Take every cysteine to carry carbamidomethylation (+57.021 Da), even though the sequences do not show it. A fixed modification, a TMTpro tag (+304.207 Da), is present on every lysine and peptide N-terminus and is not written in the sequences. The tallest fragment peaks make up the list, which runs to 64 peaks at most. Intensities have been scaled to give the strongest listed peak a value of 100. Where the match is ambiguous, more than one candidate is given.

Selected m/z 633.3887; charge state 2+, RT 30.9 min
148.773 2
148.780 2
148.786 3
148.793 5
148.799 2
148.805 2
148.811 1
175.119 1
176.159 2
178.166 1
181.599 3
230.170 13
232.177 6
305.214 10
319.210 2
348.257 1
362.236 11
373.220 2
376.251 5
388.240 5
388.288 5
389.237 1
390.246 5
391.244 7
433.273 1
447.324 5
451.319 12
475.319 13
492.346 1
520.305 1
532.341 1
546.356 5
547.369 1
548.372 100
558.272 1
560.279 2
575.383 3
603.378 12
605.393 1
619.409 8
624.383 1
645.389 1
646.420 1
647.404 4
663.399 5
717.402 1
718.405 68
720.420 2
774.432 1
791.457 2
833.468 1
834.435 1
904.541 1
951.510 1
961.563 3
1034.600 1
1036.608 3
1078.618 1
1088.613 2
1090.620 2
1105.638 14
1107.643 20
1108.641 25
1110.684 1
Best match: GLGADPK
Conf.: 50%
Other candidates: GGLADPK 25%
These differ by one swap of neighbours.
Fragment ions (best match):
y1	451.319
y2	548.372
y3	663.399
y5	791.457
y6	904.541
b1	362.236
b2	475.319
b3	532.341
b4	603.378
b5	718.405
y3-H2O	645.389
y4-NH3	717.402
y5-NH3	774.432
a2	447.324
a4	575.383
precursor-H2O++	624.383
whole tag	305.214

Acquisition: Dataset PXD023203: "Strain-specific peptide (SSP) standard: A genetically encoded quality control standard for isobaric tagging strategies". The analysed material came from Mus musculus. Conditions of this sample: material: liver; mixed channels: liver from 8 mouse strains (129S1/SvImJ, A/J, C57BL/6J, CAST/EiJ, NOD/ShiLtJ, NZO/HlLtJ, PWK/PhJ, WSB/EiJ). The protease here was trypsin. The instrument was Orbitrap Eclipse, and the fragmentation method was HCD.